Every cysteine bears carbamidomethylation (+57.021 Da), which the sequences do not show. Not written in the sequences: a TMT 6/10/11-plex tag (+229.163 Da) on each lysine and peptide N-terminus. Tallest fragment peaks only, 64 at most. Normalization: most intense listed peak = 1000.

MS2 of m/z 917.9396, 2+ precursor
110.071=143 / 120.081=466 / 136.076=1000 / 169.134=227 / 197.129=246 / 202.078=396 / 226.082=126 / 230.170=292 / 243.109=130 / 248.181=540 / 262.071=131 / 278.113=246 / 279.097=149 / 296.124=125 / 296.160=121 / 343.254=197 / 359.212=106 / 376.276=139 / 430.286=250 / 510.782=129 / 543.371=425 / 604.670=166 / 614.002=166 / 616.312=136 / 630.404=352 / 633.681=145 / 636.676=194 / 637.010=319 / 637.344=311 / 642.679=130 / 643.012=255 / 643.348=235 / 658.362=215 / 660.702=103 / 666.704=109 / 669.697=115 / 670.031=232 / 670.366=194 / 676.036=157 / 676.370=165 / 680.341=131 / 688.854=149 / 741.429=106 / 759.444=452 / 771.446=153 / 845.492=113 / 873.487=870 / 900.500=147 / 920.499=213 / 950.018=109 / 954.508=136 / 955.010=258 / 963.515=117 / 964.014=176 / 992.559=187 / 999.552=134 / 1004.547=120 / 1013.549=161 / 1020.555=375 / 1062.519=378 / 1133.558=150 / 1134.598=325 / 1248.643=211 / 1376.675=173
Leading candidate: LSLSENFNNQYNY
Probability correct: 99%
Mods: only the fixed ones
Formula: C79[13C]4H120N19[15N]O27
Theoretical neutral mass: 1833.8736 Da
Precursor mass error: -4.9 ppm
Intensity explained: 42%
Bonds covered: 10 of 12
Protein match: TonB-dependent receptor (EU348_08880, A0A411DLW0)
Residues: 428-440
Neutral mass: 1833.865 Da
Termini: one end was not made by the enzyme
Order not fixed by the main ion series: Q10-Y11, N12-Y13
Peaks accounted for: 120.081 -> immonium F, 136.076 -> immonium Y, 230.170 -> cleaved tag, 278.113 -> y2-18, 279.097 -> y2-17, 296.124 -> y2, 343.254 -> b1, 430.286 -> b2, 543.371 -> b3, 630.404 -> b4, 741.429 -> b5-18, 759.444 -> b5, 845.492 -> a6, 873.487 -> b6, 992.559 -> a7, 1020.555 -> b7, 1134.598 -> b8, 1248.643 -> b9

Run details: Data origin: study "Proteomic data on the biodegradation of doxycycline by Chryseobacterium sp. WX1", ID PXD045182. The specimen is from Chryseobacterium sp. P567. Cells lysed in 8 M urea/1% SDS with sonication, BCA quantified, reduced, alkylated, digested; peptides TMT-labelled, pooled, fractionated by high-pH C18 UPLC; fractions analysed on Orbitrap Exploris 480. Sample details: strain: WX1; material: cells; time: 24 h; medium: doxycycline degradation medium. The digest was prepared with trypsin. Mass spectrometer Orbitrap Exploris 480, fragmentation HCD.